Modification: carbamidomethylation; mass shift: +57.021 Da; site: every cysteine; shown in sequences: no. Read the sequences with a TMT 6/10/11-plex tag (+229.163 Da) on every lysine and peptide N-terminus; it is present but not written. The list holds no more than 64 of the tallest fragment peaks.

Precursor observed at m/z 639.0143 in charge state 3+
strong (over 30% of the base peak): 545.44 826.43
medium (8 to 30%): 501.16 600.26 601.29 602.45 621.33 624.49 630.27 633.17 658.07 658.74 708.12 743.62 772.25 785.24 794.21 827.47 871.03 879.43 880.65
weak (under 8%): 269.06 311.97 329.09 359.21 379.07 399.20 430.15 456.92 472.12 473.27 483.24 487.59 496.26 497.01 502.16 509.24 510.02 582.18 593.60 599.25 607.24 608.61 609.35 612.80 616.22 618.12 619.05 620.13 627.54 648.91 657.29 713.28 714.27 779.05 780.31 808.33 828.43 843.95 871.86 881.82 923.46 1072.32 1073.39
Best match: EIERGCDLLVATPGR, secure, 99%
Modified residues: only the fixed ones; Share of listed intensity explained: 54%; Cleavages seen: 8 of 14; Protein's organism: Saccharomyces cerevisiae; Observed mass: 1914.021 Da
Assignments: 329.09 (y_3), 359.21 (b_1), 430.15 (y_4), 483.24 (y_5-H2O), 501.16 (y_5), 502.16 (y_5 isotope), 545.44 (b_7^2+), 600.26 (y_6), 633.17 (precursor-H2O^3+), 658.07 (y_12^2+), 658.74 (b_9^2+), 708.12 (b_10^2+), 743.62 (b_11^2+), 779.05 (y_14^2+), 794.21 (b_12^2+), 826.43 (y_8), 827.47 (y_8 isotope), 871.03 (b_14^2+), 923.46 (y_9-H2O)

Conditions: The sample was obtained from Saccharomyces cerevisiae. Fragment masses are of low resolution, good to about 0.5 m/z.